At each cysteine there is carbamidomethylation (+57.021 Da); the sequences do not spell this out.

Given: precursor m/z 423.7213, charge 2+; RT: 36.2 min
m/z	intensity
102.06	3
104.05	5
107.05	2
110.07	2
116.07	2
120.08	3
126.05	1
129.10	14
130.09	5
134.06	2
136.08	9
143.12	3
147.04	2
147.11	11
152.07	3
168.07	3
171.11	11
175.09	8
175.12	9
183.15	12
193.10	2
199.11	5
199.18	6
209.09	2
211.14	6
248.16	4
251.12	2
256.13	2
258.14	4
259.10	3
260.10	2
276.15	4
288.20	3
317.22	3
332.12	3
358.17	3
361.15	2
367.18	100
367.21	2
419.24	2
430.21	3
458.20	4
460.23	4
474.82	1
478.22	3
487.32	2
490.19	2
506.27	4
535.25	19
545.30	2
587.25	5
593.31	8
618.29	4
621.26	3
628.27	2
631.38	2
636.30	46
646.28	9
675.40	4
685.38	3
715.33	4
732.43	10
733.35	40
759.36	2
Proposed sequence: LPTGW(ox)EK
Certainty: good
Calculated monoisotopic mass: 845.4283 Da; Precursor mass error: -0.3 ppm; Share of listed intensity explained: 70%; Bonds covered: 6 of 6; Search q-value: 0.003; Source protein: transketolase (AXG93_3340s1130, A0A176VV86); Residues: 549-555; Neutral mass: 845.428 Da; Order not fixed by the main ion series: none
Marked peaks: 367.18 y6 2+, 636.30 y5, 733.35 y6, 535.25 y4, 129.10 y1-H2O, 183.15 a2, 147.11 y1, 171.11 internal PT-CO, 211.14 b2, 587.25 internal PTGW(ox)E, 130.09 y1-NH3, 199.11 internal PT, 618.29 y5-H2O, 715.33 y6-H2O, 458.20 internal PTGW(ox), 276.15 y2, 258.14 y2-H2O, 358.17 y6-H2O 2+, 478.22 y3, 332.12 internal W(ox)E, 102.06 immonium E, 361.15 internal TGW(ox), 260.10 internal GW(ox), 490.19 internal TGW(ox)E, 256.13 internal PTG

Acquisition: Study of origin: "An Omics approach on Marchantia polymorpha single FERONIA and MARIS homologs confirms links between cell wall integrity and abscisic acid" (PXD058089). The material is from Marchantia polymorpha. Experimental condition: run type: fraction series; material: thallus with rhizoids; pooled conditions: Tak-1, Tak-2, Mpfer-1, Mpmri-1; extract: strong cation exchange fractionation; fraction: SCX fraction 8. Proteolytic enzyme: trypsin. Instrument and fragmentation method: Q Exactive Plus, HCD.